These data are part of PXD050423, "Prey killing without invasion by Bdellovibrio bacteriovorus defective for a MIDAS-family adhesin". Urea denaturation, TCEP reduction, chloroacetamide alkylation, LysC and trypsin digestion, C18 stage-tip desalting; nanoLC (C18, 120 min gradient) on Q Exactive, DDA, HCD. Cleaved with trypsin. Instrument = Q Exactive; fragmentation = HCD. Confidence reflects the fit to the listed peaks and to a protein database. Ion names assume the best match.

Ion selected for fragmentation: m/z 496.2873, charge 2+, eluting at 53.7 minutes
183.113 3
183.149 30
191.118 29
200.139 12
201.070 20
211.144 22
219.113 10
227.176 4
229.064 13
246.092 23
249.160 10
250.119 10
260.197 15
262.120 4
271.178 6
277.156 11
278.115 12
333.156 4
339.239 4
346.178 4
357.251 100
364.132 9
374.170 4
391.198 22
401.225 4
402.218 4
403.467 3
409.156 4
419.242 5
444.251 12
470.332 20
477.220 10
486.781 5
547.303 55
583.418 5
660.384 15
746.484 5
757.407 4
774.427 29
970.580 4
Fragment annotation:
* 229.06 = b2-NH3
* 246.09 = b2
* 260.20 = y2
* 339.24 = y3-H2O
* 357.25 = y3
* 391.20 = int NYL
* 409.16 = b3
* 470.33 = y4
* 583.42 = y5
* 746.48 = y6
Possible identities: {"MNYLLPLK": 0.99}
Mods: none; Chemical formula: C47H78N10O11S; Monoisotopic mass: 990.5572 Da; Mass error: +2.8 ppm; Bonds covered: 5 of 7; Measured neutral mass: 990.560 Da; Peptide ends: one end was not made by the enzyme; Order not shown by the fragments: M1-N2, L7-K8